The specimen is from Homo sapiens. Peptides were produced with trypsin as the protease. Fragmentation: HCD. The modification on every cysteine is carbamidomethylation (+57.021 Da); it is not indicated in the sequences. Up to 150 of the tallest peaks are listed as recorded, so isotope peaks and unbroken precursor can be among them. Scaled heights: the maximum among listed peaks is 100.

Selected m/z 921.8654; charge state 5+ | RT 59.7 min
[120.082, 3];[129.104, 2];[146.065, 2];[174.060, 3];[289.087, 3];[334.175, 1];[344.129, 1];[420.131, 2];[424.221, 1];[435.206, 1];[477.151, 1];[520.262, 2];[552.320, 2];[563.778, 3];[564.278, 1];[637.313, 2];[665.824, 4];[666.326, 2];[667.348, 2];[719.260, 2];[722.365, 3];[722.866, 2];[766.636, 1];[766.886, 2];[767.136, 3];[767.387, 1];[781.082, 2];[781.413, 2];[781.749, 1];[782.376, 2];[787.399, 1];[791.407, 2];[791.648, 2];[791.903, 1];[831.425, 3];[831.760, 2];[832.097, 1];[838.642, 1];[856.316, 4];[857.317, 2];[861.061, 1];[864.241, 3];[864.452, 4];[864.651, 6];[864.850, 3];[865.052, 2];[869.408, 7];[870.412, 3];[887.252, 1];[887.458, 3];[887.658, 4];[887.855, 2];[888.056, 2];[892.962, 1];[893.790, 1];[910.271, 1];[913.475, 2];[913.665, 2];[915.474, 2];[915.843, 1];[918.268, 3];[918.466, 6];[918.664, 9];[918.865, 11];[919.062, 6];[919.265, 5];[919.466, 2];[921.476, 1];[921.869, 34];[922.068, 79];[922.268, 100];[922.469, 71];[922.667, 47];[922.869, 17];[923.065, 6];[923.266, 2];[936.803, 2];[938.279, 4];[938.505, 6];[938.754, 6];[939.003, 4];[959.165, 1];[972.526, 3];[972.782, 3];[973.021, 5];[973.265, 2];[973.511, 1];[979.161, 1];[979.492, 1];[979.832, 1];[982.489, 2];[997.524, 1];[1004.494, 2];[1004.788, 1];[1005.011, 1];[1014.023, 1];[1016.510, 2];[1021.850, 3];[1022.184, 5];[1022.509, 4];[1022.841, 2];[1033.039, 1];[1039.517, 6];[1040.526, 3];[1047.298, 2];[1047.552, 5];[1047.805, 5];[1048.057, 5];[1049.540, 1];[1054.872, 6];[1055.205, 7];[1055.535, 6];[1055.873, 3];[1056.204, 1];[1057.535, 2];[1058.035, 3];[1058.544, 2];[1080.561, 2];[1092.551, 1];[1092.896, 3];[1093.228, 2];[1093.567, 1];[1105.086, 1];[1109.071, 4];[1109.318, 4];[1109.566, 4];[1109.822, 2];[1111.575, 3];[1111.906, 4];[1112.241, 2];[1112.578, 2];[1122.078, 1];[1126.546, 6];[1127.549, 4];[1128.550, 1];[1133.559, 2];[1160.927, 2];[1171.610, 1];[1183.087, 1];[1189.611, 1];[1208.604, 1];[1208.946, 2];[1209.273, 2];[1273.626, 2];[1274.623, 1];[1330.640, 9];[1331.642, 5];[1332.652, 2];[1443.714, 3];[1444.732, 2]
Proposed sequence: (+42.01)-MDMGNQHPSISRLQEIQKEVKSVEQQVIGFSGLSDDKNYK (0.99)
Formula: C197H318N56O67S2; Matched intensity: 69%; Protein's organism: Homo sapiens
What each peak is:
424.221 → y3 +NYK
552.320 → y4 +K
667.348 → y5 +D
334.175 → y5(2+)
782.376 → y6 +D
869.408 → y7 +S
435.206 → y7(2+)
982.489 → y8 +L
1039.517 → y9 +G
520.262 → y9(2+)
1126.546 → y10 +S
563.778 → y10(2+)
1273.626 → y11 +F
637.313 → y11(2+)
1330.640 → y12 +G
665.824 → y12(2+)
1443.714 → y13 +I
722.365 → y13(2+)
1014.023 → y18(2+)
1057.535 → y19(2+) +S
781.082 → y21(3+) +VK
174.060 → b1 +(+42.01)-M
289.087 → b2 +D
420.131 → b3 +M
477.151 → b4 +G
719.260 → b6 +NQ
856.316 → b7 +H
1004.494 → b17(2+)
831.425 → b21(3+)
979.161 → b25(3+)
1021.850 → b26(3+) +Q
1054.872 → b27(3+) +V
1092.551 → b28(3+) +I
1111.575 → b29(3+) +G
1189.611 → b31(3+) +FS
1208.604 → b32(3+) +G
129.104 → y1-H2O
1005.011 → y18-H2O(2+)
146.065 → a1
918.268 → p-H2O(5+)
918.466 → p-NH3(5+)
921.869 → p(5+)
120.082 → imm. F
564.278 → y10(2+) M+1
666.326 → y12(2+) M+1
722.866 → y13(2+) M+1
781.413 → y21(3+) M+1
781.749 → y21(3+) M+2
831.760 → b21(3+) M+1
832.097 → b21(3+) M+2
857.317 → b7 M+1
870.412 → y7 M+1
918.664 → p-NH3(5+) M+1
918.865 → p-NH3(5+) M+2
919.062 → p-NH3(5+) M+3
922.068 → p(5+) M+1
922.268 → p(5+) M+2
922.469 → p(5+) M+3
979.492 → b25(3+) M+1
979.832 → b25(3+) M+2
1022.184 → b26(3+) M+1
1022.509 → b26(3+) M+2
1022.841 → b26(3+) M+3
1040.526 → y9 M+1
1055.205 → b27(3+) M+1
1055.535 → b27(3+) M+2
1055.873 → b27(3+) M+3
1058.035 → y19(2+) M+1
1058.544 → y19(2+) M+2
1111.906 → b29(3+) M+1
1112.241 → b29(3+) M+2
1112.578 → b29(3+) M+3
1127.549 → y10 M+1
1128.550 → y10 M+2
1208.946 → b32(3+) M+1
1209.273 → b32(3+) M+2
1274.623 → y11 M+1
1331.642 → y12 M+1
1332.652 → y12 M+2